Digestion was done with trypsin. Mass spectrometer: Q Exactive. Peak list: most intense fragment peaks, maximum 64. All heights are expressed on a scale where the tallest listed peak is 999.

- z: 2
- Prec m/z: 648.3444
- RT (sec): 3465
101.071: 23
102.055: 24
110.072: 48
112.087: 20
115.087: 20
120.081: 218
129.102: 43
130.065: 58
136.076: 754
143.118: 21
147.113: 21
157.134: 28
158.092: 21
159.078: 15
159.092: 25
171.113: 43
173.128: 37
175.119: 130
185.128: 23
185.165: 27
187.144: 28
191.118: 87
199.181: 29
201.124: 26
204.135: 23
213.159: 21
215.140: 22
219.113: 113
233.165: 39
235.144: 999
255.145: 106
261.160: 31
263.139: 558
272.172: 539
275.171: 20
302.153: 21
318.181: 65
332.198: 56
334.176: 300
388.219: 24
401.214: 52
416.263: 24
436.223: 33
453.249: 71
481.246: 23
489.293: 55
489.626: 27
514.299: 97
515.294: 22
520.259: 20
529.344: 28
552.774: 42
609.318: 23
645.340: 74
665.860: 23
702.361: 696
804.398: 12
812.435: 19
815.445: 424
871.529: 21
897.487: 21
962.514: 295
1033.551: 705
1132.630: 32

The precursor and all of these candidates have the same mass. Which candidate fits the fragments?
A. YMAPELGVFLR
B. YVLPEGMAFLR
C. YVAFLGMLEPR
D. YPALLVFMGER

C
Ion matches (b and y): 2 for A, 4 for B, 12 for C and 2 for D.

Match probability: 0.99
Annotation:
- a2, 235.144
- imm(Y), 136.076
- y9, 1033.551
- y6, 702.361
- b2, 263.139
- y2, 272.172
- y7, 815.445
- b3, 334.176
- y8, 962.514
- imm(F), 120.081
- y1, 175.119
- int(AF), 219.113
- y2-NH3, 255.145
- y4, 514.299
- int(AF-CO), 191.118
- y5, 645.340
- a4, 453.249
- int(VAF), 318.181
- int(AFL), 332.198
- y3, 401.214
- int(VA), 171.113
- int(FL-CO), 233.165
- int(FL), 261.160
- imm(E), 102.055
- b4, 481.246
- int(VA-CO), 143.118
- y1-NH3, 158.092
- int(LGM), 302.153
- imm(R-NH3), 112.087